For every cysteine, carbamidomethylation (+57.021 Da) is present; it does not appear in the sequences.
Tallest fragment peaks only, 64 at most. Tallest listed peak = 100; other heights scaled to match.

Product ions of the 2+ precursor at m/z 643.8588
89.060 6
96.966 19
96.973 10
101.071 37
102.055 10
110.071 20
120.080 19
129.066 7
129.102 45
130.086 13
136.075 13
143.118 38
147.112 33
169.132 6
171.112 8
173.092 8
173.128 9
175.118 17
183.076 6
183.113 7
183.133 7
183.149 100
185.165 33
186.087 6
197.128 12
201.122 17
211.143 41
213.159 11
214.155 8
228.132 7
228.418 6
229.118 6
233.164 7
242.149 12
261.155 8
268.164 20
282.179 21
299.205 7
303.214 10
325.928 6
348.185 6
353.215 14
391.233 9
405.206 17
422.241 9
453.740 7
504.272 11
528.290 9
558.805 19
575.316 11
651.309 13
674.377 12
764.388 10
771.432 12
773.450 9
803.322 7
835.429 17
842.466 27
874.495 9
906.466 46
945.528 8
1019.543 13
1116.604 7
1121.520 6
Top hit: GLPIAAINDM[Oxidation]KK
Confidence: confident, 99%
Close rivals: n/a
Mods: oxidation on M10; Bond coverage: 8 of 11; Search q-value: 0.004; Protein: Mitochondrial pyruvate carrier 1 (Mpc1, P63030); Species: Mus musculus; Neutral mass: 1285.703 Da; Termini: one end was not made by the enzyme; Order taken from the database: G1-L2, N8-D9, M10-K11
Peak labels:
  147.112 y1+ +K
  422.241 y3+ +M[Oxidation]K
  651.309 y5+ +ND
  764.388 y6+ +I
  835.429 y7+ +A
  906.466 y8+ +A
  453.740 y8++
  1019.543 y9+ +I
  1116.604 y10+ +P
  558.805 y10++
  171.112 b2+ +GL
  268.164 b3+ +P
  129.102 y1-H2O+
  130.086 y1-NH3+
  771.432 y7-CH4SO+
  842.466 y8-CH4SO+
  143.118 a2+
  282.179 PIA internal
  353.215 PIAA internal

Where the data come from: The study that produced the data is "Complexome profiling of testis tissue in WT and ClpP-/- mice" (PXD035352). This sample is of Mus musculus origin. The sample: run type: fraction series; material: testis mitochondria; genotype: ClpP knockout; extract: digitonin-solubilised mitochondrial complexes, blue native gel slice. Digested with trypsin. These are HCD spectra acquired on Q Exactive.